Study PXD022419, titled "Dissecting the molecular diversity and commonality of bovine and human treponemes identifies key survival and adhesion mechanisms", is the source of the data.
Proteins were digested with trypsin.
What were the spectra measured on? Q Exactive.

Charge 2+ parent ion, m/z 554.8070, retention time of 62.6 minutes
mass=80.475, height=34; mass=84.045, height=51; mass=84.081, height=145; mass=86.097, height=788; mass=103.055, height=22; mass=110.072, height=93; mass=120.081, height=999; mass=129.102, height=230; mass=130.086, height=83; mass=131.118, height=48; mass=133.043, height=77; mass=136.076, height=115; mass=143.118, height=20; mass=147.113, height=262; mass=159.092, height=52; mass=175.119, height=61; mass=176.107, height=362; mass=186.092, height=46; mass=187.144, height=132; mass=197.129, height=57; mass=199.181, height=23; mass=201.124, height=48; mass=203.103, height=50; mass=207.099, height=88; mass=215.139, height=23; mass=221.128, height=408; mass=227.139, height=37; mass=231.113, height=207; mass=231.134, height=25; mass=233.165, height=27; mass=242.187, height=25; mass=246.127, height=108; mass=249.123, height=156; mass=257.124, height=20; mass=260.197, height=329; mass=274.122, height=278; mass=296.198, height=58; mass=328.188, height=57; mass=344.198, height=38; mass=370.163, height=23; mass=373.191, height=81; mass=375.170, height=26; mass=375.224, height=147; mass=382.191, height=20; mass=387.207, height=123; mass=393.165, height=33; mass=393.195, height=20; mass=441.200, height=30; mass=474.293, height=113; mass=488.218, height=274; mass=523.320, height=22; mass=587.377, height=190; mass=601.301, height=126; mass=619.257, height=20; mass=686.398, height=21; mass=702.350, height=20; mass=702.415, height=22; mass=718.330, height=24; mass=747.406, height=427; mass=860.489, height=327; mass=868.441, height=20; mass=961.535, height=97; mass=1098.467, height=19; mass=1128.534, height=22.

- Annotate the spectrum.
  84.08 K-NH3 immonium, 86.10 L/I immonium, 120.08 F immonium, 129.10 y1-H2O, 130.09 y1-NH3, 133.04 C(cam) immonium, 147.11 y1, 187.14 TL-CO internal, 197.13 TL-H2O internal, 215.14 TL internal, 221.13 a2, 231.11 b2-H2O, 242.19 y2-H2O, 246.13 LC(+57.02)-CO internal, 249.12 b2, 260.20 y2, 274.12 LC(+57.02) internal, 328.19 LVD internal, 344.20 b3-H2O, 373.19 C(+57.02)LV internal, 375.17 TLC(+57.02) internal, 375.22 y3, 387.21 LC(+57.02)L internal, 474.29 y4, 488.22 C(+57.02)LVD internal, 587.38 y5, 747.41 y6, 860.49 y7, 961.54 y8

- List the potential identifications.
  FTLC(+57.02)LVDIK
Match probability: 0.99

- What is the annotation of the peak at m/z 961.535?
  mz=961.535; ion=y8; description=the last 8 residues (TLCLVDIK), charge 1+

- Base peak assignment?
  The signal at m/z 120.081 corresponds to F immonium, namely the immonium ion of phenylalanine.